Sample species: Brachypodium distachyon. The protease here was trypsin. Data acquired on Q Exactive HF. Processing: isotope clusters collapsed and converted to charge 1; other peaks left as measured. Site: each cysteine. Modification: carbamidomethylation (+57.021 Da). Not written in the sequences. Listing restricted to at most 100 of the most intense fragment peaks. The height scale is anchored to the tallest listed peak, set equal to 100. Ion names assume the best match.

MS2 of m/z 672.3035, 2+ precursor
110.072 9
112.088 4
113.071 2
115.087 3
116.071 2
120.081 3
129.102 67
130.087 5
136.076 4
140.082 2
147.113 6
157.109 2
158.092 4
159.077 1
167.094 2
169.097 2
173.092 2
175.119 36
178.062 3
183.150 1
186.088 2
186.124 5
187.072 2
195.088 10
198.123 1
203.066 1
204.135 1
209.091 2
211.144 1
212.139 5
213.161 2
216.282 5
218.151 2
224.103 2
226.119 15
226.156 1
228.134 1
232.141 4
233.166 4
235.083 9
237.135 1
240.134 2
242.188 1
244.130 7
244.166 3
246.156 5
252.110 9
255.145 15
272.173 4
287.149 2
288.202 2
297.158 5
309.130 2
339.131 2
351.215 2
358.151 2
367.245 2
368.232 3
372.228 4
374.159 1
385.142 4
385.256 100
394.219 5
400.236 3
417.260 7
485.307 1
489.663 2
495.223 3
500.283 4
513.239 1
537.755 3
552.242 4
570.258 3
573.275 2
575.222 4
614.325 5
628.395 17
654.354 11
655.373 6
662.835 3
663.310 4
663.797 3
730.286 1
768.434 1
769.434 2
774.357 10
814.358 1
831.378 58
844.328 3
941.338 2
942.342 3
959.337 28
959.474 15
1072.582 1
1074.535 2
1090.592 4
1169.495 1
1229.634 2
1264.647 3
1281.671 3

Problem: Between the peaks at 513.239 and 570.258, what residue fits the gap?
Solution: The distance between the peaks is 57.019, which fits the residue mass of glycine (G), 57.021.

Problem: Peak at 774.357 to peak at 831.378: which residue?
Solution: The residue mass of glycine (G) is 57.021, which matches the gap of 57.021.

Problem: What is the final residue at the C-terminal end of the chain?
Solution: Arginine [R].

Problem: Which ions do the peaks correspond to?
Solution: y(1) +R (175.119) | y(2) +I (288.202) | y(3) +P (385.256) | y(4) +D (500.283) | y(5) +N (614.325) | y(6) +C (774.357) | y(7) +G (831.378) | y(8) +K (959.474) | y(9)^2 +D (537.755) | y(10)^2 +A (573.275) | b(4) (385.142) | b(5) +K (513.239) | b(6) +G (570.258) | b(7) +C (730.286) | b(8) +N (844.328) | b(11) +DPI (1169.495) | y(1)-H2O (157.109) | y(1)-NH3 (158.092) | y(3)-H2O (367.245) | y(3)-NH3 (368.232) | y(7)-NH3 (814.358) | b(5)-H2O (495.223) | b(6)-H2O (552.242) | b(9)-H2O (941.338) | precursor-H2O^2 (663.310) | precursor-NH3^2 (663.797) | internal-SA (159.077) | internal-PI-CO (183.150) | internal-KG (186.124) | internal-AD (187.072) | internal-PI (211.144) | internal-DK (244.130) | R-NH3 immonium (112.088)

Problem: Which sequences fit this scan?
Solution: [Gln->pyro-Glu]-QSADKGCNDPIR [99%]

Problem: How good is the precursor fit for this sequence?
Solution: A theoretical m/z of 672.3041 puts the error at -0.8 ppm.

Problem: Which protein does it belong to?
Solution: peptide-methionine (S)-S-oxide reductase (LOC100824310, A0A0Q3HWK4), residues 244 to 255.

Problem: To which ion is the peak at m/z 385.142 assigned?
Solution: mz=385.142; ion=b(4); description=the first 4 residues (QSAD), charge 1+

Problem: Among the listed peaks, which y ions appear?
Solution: y1, y2, y3, y4, y5, y6, y7, y8, y9 and y10.